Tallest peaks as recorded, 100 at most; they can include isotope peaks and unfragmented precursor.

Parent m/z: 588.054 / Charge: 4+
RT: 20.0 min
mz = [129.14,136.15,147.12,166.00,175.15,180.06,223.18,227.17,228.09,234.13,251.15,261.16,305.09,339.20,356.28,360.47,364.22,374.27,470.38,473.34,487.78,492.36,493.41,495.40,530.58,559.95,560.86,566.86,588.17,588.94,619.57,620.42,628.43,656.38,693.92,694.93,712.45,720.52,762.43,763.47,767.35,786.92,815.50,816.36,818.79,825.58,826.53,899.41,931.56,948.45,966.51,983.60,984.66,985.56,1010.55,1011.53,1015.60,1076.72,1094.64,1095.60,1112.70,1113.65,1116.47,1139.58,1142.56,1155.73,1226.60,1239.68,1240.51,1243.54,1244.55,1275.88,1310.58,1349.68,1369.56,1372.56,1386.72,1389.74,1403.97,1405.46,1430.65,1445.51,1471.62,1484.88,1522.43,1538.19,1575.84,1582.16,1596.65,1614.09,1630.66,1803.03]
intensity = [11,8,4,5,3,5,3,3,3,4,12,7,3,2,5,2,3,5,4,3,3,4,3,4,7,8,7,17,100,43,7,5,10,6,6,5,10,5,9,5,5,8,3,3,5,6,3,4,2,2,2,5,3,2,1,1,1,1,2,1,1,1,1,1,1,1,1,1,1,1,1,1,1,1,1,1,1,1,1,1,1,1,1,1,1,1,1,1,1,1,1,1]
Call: IHLNKNPEEYQGTLNSHLNK - 99%
Calculated mass: 2348.1873 Da | Share of listed intensity explained: 24% | Source protein: Inhibitor of Bruton tyrosine kinase (IBTK, Q9P2D0) | Protein positions: 651-670 | Taxon: Homo sapiens | Neutral mass: 2348.187 Da | Order not shown by the fragments: I1-H2, N4-N6, E8-Q11, G12-T13, N15-H17
Peak labels:
| m/z | ion |
|---|---|
| 129.14 | y1-H2O |
| 136.15 | imm. Y |
| 147.12 | y1 |
| 223.18 | a2 |
| 251.15 | b2 |
| 261.16 | y2 |
| 356.28 | y3-H2O |
| 364.22 | b3 |
| 374.27 | y3 |
| 492.36 | y9²⁺ |
| 712.45 | y6 |
| 720.52 | b6 |
| 767.35 | y13²⁺ |
| 815.50 | y14²⁺ |
| 825.58 | y7 |
| 826.53 | y7 13C |
| 966.51 | y9-NH3 |
| 983.60 | y9 |
| 1094.64 | y10-NH3 |
| 1095.60 | y10-NH3 13C |
| 1386.72 | y12-NH3 |

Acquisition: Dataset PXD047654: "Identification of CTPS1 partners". Sampled organism(s): Homo sapiens. Sample conditions: strain: HEK293T; material: cells; extract: GFP-Trap immunoprecipitate, on-bead tryptic digest. For digestion, trypsin was used. MS instrument: Orbitrap Fusion | fragmentation: HCD. MS2 resolution: low (0.5 m/z tolerance).